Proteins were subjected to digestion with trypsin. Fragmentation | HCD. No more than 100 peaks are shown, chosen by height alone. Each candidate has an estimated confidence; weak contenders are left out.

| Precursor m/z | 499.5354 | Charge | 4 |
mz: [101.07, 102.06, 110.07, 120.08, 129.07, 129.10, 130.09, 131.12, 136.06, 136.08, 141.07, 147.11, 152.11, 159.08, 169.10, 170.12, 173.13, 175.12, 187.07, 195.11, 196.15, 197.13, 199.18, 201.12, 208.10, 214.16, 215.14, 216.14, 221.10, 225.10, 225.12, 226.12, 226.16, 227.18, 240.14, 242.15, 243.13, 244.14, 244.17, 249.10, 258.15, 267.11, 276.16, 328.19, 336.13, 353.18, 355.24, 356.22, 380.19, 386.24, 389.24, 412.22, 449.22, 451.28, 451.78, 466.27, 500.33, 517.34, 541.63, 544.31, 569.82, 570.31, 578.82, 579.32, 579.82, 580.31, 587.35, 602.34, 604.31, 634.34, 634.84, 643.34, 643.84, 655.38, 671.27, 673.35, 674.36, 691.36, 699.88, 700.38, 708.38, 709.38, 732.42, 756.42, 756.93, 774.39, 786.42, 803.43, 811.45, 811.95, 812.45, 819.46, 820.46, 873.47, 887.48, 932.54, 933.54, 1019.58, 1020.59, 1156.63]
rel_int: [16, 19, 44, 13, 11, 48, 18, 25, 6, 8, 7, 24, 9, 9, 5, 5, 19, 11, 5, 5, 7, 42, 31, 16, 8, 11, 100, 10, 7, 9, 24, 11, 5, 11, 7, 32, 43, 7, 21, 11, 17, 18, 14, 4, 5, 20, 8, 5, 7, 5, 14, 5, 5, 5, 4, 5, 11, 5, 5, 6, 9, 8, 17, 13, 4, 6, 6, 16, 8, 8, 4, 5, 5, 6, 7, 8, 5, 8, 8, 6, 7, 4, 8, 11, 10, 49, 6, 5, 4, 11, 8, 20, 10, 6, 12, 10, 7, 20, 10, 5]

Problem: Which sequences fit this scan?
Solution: LELQLLEHSLSTNKLEK, firm

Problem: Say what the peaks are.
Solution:
immonium Q	101.07
immonium E	102.06
immonium H	110.07
y1-18	129.10
y1-17	130.09
y1	147.11
a2	215.14
a2 13C	216.14
b2-18	225.12
b2	243.13
b2 13C	244.14
y2-18	258.15
y2	276.16
internal-LQL	355.24
b3	356.22
internal-LEH	380.19
y3	389.24
b4-18	466.27
y4	517.34
y10-18^2	569.82
y10-17^2	570.31
y10^2	578.82
y10^2 13C	579.32
y10^2 13C2	579.82
y11-18^2	634.34
y11-18^2 13C	634.84
y11^2	643.34
y11^2 13C	643.84
y12^2	699.88
y12^2 13C	700.38
y6	732.42
y13^2	756.42
y13^2 13C	756.93
y14-18^2	811.45
y14-17^2	811.95
y14-17^2 13C	812.45
y7	819.46
y7 13C	820.46
y8	932.54
y8 13C	933.54
y9	1019.58
y9 13C	1020.59
y10	1156.63

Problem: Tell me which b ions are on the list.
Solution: b2 and b3.

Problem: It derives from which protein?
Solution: Angiopoietin-2 (ANGPT2, O15123), residues 156 to 172.